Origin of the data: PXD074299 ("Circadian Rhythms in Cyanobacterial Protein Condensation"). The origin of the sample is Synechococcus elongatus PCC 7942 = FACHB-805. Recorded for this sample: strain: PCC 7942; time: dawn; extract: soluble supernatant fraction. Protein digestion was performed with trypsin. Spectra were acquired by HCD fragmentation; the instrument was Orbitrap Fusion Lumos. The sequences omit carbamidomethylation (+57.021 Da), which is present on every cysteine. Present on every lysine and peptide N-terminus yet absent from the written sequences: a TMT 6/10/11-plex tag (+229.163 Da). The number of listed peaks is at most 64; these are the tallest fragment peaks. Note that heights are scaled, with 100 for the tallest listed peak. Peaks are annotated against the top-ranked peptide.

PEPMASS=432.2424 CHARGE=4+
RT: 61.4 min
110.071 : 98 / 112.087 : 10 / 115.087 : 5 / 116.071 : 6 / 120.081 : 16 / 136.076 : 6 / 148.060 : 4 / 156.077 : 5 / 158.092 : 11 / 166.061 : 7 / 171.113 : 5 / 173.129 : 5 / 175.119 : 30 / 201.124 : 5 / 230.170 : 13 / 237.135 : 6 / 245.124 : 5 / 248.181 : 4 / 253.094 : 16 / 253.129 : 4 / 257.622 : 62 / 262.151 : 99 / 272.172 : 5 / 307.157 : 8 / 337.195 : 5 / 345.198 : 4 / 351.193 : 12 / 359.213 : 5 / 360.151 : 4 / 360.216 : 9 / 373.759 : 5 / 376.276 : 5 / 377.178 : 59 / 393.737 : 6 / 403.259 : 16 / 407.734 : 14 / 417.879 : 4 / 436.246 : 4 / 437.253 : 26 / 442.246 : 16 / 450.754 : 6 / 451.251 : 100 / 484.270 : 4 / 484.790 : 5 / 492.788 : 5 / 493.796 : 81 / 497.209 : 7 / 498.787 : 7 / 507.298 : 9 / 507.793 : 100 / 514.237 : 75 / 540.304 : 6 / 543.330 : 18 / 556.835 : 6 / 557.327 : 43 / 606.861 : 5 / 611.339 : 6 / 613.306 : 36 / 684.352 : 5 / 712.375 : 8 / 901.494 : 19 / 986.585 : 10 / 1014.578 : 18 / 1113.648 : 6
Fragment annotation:
m/z 175.119: y1 +R
m/z 262.151: y2 +S
m/z 377.178: y3 +D
m/z 514.237: y4 +H
m/z 257.622: y4²⁺
m/z 613.306: y5 +V
m/z 307.157: y5²⁺
m/z 712.375: y6 +V
m/z 345.198: b1 +D
m/z 351.193: b4²⁺ +RAE
m/z 407.734: b5²⁺ +L
m/z 901.494: b6 +S
m/z 451.251: b6²⁺
m/z 1014.578: b7 +L
m/z 507.793: b7²⁺
m/z 1113.648: b8 +V
m/z 557.327: b8²⁺
m/z 606.861: b9²⁺ +V
m/z 158.092: y1-NH3
m/z 245.124: y2-NH3
m/z 360.151: y3-NH3
m/z 497.209: y4-NH3
m/z 484.270: b2-NH3
m/z 684.352: b4-NH3
m/z 442.246: b6-H2O²⁺
m/z 498.787: b7-H2O²⁺
m/z 986.585: a7
m/z 173.129: internal-LS-CO
m/z 201.124: internal-LS
m/z 237.135: internal-VH
m/z 253.094: internal-HD
m/z 110.071: Imm-H
m/z 112.087: Imm-R-NH3
m/z 230.170: whole tag
Top hit: DRAELSLVVHDSR
How sure: 99%
Modified residues: only the fixed ones
Chemical formula: C70[13C]4H125N22[15N]O24
Precursor error: +1.9 ppm
Backbone bonds with an ion: 10 of 12
Order taken from the database: R2-E4